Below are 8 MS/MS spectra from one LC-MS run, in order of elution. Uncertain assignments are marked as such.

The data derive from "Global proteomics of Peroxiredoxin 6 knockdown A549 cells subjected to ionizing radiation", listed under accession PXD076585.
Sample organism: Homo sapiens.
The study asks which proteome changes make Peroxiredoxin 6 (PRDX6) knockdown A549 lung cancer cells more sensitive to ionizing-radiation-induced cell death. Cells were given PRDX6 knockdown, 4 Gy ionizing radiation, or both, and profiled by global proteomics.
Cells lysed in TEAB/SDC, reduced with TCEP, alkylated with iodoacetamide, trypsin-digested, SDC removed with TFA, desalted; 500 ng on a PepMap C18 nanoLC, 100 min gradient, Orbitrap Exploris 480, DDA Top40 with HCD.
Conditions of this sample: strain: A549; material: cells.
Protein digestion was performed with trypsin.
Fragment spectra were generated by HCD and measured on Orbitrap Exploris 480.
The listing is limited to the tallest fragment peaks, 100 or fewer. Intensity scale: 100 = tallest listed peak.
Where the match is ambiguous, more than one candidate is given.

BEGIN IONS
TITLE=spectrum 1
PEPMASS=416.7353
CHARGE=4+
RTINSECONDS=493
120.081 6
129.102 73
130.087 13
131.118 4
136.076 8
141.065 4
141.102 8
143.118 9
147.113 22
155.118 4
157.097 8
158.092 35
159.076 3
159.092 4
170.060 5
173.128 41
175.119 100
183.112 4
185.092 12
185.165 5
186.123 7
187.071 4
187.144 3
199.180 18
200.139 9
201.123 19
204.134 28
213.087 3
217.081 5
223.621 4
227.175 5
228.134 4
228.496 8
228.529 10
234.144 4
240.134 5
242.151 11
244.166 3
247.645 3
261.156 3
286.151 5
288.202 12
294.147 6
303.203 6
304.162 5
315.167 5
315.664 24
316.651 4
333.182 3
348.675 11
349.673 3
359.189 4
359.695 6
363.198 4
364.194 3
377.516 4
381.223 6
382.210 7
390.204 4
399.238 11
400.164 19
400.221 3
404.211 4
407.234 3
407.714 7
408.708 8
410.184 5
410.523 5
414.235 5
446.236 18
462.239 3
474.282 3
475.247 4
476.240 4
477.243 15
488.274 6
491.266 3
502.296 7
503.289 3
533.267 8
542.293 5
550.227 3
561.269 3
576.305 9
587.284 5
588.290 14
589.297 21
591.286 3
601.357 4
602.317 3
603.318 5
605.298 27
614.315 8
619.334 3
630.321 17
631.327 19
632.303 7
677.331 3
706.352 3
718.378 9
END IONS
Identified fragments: 147.113 y1; 204.134 y2; 333.182 y3; 404.211 y4; 475.247 y5; 576.305 y6; 315.167 b2; 414.235 b3; 542.293 b5; 488.274 b9²⁺; 129.102 y1-H2O; 130.087 y1-NH3; 186.123 y2-H2O
Leading candidate: KE[Carbamidomethyl]VAGAKPHITAAEGK, probability 15%; alternatively K[Carbamidomethyl]EVAGAKPHITAAEGK, probability 10%; alternatively [Carbamidomethyl]-KEVAGAKPHITAAEGK, probability 10%; alternatively something else, probability 65%

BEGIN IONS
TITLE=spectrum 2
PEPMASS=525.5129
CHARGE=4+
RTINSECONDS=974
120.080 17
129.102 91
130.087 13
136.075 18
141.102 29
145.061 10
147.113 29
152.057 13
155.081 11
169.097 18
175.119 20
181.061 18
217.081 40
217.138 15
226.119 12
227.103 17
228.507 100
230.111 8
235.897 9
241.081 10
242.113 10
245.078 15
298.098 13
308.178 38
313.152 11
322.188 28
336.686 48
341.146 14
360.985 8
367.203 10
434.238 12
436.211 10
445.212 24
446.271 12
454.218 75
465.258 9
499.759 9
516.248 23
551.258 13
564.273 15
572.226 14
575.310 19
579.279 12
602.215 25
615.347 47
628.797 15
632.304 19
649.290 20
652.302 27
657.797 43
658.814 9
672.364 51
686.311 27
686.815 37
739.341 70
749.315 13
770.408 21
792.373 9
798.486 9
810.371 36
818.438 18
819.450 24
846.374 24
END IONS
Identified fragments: 147.113 y1; 615.347 y5; 308.178 y5²⁺; 770.408 b6; 434.238 b7²⁺; 499.759 b8²⁺; 564.273 b9²⁺; 628.797 b10²⁺; 686.311 b11²⁺; 129.102 y1-H2O; 130.087 y1-NH3; 686.815 b11²⁺ isotope
Leading candidate: KETK[Carbamidomethyl]PEPMEEDLPENKK, probability 25%; alternatively K[Carbamidomethyl]ETKPEPMEEDLPENKK, probability 20%; alternatively KE[Carbamidomethyl]TKPEPMEEDLPENKK, probability 10%; alternatively KETKPE[Carbamidomethyl]PMEEDLPENKK, probability 10%; alternatively something else, probability 35%

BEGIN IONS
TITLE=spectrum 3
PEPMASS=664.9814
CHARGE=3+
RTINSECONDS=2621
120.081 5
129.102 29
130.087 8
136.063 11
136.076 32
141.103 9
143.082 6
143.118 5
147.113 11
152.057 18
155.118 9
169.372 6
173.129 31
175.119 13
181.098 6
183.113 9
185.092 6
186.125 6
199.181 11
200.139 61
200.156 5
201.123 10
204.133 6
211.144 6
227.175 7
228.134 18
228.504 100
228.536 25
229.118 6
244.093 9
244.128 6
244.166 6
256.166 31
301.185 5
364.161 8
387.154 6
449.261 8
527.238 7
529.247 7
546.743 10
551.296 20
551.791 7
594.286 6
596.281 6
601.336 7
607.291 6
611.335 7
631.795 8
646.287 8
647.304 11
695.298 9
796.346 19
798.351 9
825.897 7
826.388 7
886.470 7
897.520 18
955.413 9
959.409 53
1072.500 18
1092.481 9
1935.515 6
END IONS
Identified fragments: none
Leading candidate: unknown

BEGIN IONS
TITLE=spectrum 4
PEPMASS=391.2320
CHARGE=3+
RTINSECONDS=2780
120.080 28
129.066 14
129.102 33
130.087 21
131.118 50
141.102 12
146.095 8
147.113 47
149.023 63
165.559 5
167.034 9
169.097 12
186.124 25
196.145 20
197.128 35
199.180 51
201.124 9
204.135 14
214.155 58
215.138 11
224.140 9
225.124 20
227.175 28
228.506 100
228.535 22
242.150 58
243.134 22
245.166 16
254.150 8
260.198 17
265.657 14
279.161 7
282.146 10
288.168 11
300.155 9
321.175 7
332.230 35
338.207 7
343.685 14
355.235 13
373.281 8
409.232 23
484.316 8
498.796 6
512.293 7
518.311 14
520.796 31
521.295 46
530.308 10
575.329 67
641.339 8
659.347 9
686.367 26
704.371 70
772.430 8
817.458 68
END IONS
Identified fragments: 147.113 y1; 332.230 y2; 518.311 y3; 575.329 y4; 288.168 y4²⁺; 704.371 y5; 817.458 y6; 409.232 y6²⁺; 242.150 b2; 355.235 b3; 129.102 y1-H2O; 130.087 y1-NH3; 686.367 y5-H2O; 343.685 y5-H2O²⁺; 520.796 y8-H2O²⁺; 521.295 y8-NH3²⁺; 224.140 b2-H2O; 225.124 b2-NH3; 338.207 b3-NH3; 214.155 a2; 199.180 int. IL-CO; 215.138 int. LE-CO; 227.175 int. IL; 243.134 int. LE; 282.146 int. LEG-H2O; 300.155 int. LEG
Leading candidate: IQILEGWK[Carbamidomethyl]K, probability 75%; alternatively something else, probability 25%

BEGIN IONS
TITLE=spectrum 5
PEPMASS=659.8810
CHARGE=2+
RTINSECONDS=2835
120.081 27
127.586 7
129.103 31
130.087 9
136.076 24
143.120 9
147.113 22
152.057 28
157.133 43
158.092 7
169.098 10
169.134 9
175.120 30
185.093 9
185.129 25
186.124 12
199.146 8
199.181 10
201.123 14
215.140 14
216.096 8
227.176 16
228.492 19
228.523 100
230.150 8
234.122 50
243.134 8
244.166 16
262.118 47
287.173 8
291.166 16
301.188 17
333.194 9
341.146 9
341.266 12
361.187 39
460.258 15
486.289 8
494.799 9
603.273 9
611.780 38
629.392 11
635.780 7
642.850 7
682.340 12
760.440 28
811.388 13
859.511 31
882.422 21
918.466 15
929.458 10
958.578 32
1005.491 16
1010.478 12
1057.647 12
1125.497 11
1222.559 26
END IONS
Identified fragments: 147.113 y1; 244.166 y2; 760.440 y6; 859.511 y7; 958.578 y8; 1057.647 y9; 262.118 b2; 361.187 b3; 460.258 b4; 129.103 y1-H2O; 130.087 y1-NH3; 234.122 a2; 333.194 a3; 120.081 imm F
Leading candidate: NFVVVMVTK[Carbamidomethyl]PK, probability 60%; alternatively NFVVVM[Carbamidomethyl]VTKPK, probability 10%; alternatively something else, probability 30%

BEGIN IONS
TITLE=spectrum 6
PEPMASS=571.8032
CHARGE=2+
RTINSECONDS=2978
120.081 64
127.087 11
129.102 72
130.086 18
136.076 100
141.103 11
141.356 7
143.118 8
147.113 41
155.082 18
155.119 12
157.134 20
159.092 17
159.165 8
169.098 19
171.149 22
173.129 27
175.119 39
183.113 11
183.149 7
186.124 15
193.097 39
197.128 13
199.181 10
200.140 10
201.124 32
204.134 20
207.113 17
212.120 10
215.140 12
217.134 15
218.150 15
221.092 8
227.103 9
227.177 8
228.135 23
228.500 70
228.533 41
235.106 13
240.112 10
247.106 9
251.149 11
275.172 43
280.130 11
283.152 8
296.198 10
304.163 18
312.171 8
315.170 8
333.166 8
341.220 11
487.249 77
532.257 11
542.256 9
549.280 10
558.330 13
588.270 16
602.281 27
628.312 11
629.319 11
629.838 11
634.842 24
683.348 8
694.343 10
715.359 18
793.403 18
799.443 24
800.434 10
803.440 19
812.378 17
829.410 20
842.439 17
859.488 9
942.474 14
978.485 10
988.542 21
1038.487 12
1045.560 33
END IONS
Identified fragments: 147.113 y1; 218.150 y2; 487.249 y4; 602.281 y5; 715.359 y6; 829.410 y7; 942.474 y8; 201.124 b2; 129.102 y1-H2O; 130.086 y1-NH3; 200.140 y2-H2O; 812.378 y7-NH3; 183.113 b2-H2O; 296.198 b3-H2O; 978.485 b9-H2O; 173.129 a2; 341.220 int. LNI
Leading candidate: LSLNIDPD[Carbamidomethyl]AK, probability 70%; alternatively something else, probability 30%

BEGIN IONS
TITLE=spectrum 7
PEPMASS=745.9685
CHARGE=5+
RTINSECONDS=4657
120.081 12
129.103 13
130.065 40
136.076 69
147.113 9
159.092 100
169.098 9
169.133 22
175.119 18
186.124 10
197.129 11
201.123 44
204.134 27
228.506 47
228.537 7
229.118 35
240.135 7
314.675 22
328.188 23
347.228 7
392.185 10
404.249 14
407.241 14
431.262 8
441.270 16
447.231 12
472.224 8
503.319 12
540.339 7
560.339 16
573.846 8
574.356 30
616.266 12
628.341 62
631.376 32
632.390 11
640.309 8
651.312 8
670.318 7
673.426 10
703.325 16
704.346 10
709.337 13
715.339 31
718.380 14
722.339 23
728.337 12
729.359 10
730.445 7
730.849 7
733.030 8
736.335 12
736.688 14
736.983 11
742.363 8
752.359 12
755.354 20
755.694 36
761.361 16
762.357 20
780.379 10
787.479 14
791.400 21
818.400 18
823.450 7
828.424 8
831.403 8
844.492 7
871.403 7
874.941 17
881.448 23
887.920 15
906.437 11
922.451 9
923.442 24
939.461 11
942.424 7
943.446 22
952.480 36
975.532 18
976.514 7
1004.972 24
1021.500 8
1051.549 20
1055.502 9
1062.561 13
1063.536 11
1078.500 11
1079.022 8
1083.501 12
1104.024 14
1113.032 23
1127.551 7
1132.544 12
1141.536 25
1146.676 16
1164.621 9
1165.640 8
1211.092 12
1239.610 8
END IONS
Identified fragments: 147.113 y1; 347.228 y3; 503.319 y5; 574.356 y6; 673.426 y7; 787.479 y8; 975.532 y10; 1062.561 y11; 407.241 b4; 651.312 b11²⁺; 1004.972 b18²⁺; 670.318 b18³⁺; 728.337 b20³⁺; 1141.536 b21²⁺; 761.361 b21³⁺; 1239.610 b23²⁺; 129.103 y1-H2O; 1132.544 b21-H2O²⁺; 742.363 parent-H2O⁵⁺; 159.092 imm W
Leading candidate: LGVHPLSC[Carbamidomethyl]H[Carbamidomethyl]GWVLGEHGDSSVPVWSGMNVAGVSLK, probability 30%; alternatively something else, probability 70%

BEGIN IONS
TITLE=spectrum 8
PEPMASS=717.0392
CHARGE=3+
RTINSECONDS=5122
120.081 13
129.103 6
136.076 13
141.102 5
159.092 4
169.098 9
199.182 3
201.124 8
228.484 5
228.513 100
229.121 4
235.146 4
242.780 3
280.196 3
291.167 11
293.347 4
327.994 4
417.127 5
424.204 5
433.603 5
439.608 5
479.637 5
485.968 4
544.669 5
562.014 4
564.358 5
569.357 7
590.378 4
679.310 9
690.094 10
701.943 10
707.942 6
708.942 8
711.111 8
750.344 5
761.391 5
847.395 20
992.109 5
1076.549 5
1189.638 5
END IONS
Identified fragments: 679.310 y5; 750.344 y6; 847.395 y7; 424.204 y7²⁺; 229.121 b2; 1076.549 b9; 1189.638 b10; 129.103 y1-H2O; 201.124 a2; 120.081 imm F; 136.076 imm Y
Leading candidate: LDYFLLSHSLLPALC[Carbamidomethyl]D[Carbamidomethyl]SK, probability 15%; alternatively LDYFLLSHSLLPALC[Carbamidomethyl]DSK[Carbamidomethyl], probability 15%; alternatively something else, probability 70%